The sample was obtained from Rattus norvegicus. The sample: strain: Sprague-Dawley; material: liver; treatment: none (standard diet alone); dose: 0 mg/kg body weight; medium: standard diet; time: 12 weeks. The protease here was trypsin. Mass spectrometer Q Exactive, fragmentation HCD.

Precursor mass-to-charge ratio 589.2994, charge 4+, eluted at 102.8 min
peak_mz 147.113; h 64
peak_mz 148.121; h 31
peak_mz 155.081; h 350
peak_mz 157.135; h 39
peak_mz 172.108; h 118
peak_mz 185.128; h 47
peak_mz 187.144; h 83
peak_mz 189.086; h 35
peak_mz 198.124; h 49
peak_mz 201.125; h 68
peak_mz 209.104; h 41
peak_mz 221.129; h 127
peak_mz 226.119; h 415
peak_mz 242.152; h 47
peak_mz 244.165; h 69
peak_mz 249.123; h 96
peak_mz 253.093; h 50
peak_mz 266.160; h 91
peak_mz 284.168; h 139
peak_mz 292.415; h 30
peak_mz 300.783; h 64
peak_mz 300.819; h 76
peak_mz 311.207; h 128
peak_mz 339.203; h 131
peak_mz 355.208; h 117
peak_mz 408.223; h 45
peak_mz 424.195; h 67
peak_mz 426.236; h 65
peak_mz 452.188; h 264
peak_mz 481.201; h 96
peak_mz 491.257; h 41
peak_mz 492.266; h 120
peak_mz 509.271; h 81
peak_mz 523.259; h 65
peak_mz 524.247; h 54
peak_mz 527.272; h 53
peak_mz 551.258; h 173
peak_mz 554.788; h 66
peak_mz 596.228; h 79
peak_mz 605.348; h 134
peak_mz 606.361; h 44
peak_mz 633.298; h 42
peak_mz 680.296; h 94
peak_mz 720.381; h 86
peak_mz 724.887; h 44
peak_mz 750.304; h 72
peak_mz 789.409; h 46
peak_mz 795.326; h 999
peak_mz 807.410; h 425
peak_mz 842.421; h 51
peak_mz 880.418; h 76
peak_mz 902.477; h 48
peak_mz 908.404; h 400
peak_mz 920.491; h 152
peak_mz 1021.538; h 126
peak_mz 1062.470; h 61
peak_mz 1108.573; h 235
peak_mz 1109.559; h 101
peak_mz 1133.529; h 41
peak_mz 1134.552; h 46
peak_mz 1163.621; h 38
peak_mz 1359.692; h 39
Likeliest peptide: AADH(cam)VEDLPGALSTLSDLHAHK
Conf.: 50%
Close rivals: (cam)-AADHVEDLPGALSTLSDLHAHK [20%]
Neutral mass: 2353.168 Da
Fragment ions for the first candidate: 147.113: y1; 155.081: int PG; 157.135: int AL-28; 185.128: int AL; 189.086: int ST; 201.125: int LS; 209.104: int HA; 226.119: int PGA; 266.160: y2-18; 284.168: y2; 339.203: int LPGA; 355.208: y3; 424.195: a4; 426.236: int PGALS; 452.188: b4; 492.266: y4; 523.259: a5; 551.258: b5; 554.788: y10^2+; 605.348: y5; 680.296: b6; 720.381: y6; 789.409: y7-18; 795.326: b7; 807.410: y7; 880.418: a8; 902.477: y17^2+; 908.404: b8; 920.491: y8; 1021.538: y9; 1062.470: b10; 1108.573: y10; 1133.529: b11